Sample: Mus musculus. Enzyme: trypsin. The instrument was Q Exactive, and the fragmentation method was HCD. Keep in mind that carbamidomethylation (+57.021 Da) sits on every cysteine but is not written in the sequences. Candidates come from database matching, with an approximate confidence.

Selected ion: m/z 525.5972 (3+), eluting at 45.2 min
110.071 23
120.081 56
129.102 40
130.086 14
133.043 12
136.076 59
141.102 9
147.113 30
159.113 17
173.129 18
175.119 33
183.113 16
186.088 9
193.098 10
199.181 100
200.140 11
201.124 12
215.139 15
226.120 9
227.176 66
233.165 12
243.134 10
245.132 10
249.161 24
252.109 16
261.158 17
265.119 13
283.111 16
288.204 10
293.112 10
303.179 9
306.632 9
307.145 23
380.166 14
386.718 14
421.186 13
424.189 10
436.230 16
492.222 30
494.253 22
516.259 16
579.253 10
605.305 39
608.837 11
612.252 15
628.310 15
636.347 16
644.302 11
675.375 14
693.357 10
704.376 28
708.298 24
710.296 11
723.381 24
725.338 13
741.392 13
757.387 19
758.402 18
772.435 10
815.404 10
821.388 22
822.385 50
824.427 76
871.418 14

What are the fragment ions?
imm. H at 110.071; y1-H2O at 129.102; y1-NH3 at 130.086; imm. C(cam) at 133.043; imm. Y at 136.076; y1 at 147.113; b2 at 252.109; b5-H2O++ at 306.632; y2 at 307.145; b3 at 380.166; y3 at 421.186; y4 at 492.222; y5 at 605.305; b5-H2O at 612.252; y6 at 704.376; b6-H2O at 725.338; y7-NH3 at 815.404

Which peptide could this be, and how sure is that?
NHQYSLQVLANCK
Certainty: firm

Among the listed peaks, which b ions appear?
b2 and b3.

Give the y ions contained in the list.
y1, y2, y3, y4, y5 and y6.